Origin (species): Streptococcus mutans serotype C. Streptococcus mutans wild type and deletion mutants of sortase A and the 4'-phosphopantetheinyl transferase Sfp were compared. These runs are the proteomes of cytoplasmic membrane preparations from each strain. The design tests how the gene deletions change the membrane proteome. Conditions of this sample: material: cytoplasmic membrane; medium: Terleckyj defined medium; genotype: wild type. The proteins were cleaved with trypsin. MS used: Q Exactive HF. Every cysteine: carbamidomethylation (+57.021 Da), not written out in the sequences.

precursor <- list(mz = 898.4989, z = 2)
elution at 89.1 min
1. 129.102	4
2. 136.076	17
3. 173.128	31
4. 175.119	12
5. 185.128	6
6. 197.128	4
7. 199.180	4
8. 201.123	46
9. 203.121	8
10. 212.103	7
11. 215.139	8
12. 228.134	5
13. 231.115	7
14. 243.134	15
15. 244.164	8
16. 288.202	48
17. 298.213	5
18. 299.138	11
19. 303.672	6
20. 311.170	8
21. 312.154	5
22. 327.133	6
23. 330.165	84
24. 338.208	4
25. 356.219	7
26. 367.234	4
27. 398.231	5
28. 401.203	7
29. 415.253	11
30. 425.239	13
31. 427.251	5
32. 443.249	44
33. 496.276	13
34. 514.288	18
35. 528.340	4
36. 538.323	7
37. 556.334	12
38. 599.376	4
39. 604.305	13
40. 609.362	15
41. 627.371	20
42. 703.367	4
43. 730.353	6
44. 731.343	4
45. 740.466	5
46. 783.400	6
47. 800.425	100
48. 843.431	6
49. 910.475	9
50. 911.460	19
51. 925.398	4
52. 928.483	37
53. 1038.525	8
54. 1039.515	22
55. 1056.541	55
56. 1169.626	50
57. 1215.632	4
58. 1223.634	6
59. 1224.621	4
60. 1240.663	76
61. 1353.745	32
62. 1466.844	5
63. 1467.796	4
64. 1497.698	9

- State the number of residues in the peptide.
  It has 16 residues.

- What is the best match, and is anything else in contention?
  SLEIIALQQPVSNDLR
Estimated confidence: near certain

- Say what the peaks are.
  175.119 y1 +R; 288.202 y2 +L; 604.305 y5 +SND; 703.367 y6 +V; 800.425 y7 +P; 928.483 y8 +Q; 1056.541 y9 +Q; 1169.626 y10 +L; 1240.663 y11 +A; 1353.745 y12 +I; 201.123 b2 +SL; 330.165 b3 +E; 443.249 b4 +I; 556.334 b5 +I; 627.371 b6 +A; 783.400 y7-NH3; 910.475 y8-H2O; 911.460 y8-NH3; 1038.525 y9-H2O; 1039.515 y9-NH3; 1223.634 y11-NH3; 312.154 b3-H2O; 425.239 b4-H2O; 538.323 b5-H2O; 609.362 b6-H2O; 173.128 a2; 415.253 a4; 528.340 a5; 599.376 a6; 185.128 internal IA; 197.128 internal PV; 215.139 internal LE-CO; 243.134 internal LE; 298.213 internal IIA; 338.208 internal LEI-H2O; 356.219 internal LEI; 427.251 internal EIIA

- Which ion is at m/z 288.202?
  Peak m/z 288.202 -> y2: the last 2 residues (LR), charge 1+.

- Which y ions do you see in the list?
  y1, y2, y5, y6, y7, y8, y9, y10, y11 and y12.

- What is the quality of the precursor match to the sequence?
  Error -0.4 ppm vs. calculated m/z 898.4993.

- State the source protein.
  Phosphate-specific transport system accessory protein PhoU (phoU, A0AAX1K416), residues 64 to 79.